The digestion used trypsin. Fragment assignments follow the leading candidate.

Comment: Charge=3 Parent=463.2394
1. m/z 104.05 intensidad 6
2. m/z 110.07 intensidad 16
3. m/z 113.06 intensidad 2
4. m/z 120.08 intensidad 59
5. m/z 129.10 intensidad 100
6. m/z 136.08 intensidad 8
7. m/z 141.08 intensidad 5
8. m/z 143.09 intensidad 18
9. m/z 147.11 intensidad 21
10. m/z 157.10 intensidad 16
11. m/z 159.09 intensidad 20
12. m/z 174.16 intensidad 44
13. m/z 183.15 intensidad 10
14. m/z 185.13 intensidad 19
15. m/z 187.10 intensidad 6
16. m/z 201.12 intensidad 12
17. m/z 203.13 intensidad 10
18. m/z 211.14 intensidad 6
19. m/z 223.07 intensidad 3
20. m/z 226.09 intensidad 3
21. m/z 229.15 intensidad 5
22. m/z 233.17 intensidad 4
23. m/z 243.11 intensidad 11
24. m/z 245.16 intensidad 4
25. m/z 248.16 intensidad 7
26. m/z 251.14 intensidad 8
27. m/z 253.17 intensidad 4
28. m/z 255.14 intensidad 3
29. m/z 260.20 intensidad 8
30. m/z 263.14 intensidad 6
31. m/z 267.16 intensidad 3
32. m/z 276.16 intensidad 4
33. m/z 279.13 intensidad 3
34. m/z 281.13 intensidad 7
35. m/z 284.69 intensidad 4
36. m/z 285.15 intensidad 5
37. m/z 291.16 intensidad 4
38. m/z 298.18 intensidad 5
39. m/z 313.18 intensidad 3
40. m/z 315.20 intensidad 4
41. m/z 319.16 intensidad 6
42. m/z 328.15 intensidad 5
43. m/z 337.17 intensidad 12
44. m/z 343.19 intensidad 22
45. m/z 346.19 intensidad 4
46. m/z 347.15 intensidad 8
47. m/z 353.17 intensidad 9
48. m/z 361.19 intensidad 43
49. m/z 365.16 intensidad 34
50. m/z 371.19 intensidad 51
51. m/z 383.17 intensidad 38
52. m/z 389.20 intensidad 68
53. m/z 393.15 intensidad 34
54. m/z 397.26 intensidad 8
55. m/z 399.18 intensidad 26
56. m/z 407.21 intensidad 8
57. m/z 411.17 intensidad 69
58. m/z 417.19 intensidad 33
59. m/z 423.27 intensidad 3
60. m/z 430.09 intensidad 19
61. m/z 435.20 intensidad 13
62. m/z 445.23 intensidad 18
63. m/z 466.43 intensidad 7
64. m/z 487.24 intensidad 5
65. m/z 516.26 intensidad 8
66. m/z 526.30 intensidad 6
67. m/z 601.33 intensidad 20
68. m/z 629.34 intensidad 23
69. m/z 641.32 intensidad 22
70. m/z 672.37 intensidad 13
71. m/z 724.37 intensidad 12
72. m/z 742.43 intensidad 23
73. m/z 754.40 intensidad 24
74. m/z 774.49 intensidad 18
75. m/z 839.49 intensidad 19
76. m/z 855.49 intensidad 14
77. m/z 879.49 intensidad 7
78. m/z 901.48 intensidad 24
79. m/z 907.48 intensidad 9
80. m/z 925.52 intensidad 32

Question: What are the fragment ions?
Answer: 147.11 (y1 +K), 260.20 (y2 +L), 397.26 (y3 +H), 526.30 (y4 +E), 641.32 (y5 +D), 754.40 (y6 +I), 901.48 (y7 +F), 285.15 (b3 +LGN), 487.24 (b5 +AM), 129.10 (y1-H2O), 255.14 (y4-NH3++), 110.07 (imm(H)), 120.08 (imm(F))

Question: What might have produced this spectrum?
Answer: {"LGNAMFIDEHLK": "99%"}

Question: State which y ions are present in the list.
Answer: y1, y2, y3, y4, y5, y6 and y7.

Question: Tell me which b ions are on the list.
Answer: b3 and b5.

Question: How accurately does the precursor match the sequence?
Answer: The m/z calculates to 463.2395, so the error is -0.1 ppm.

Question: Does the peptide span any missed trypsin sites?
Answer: There are none.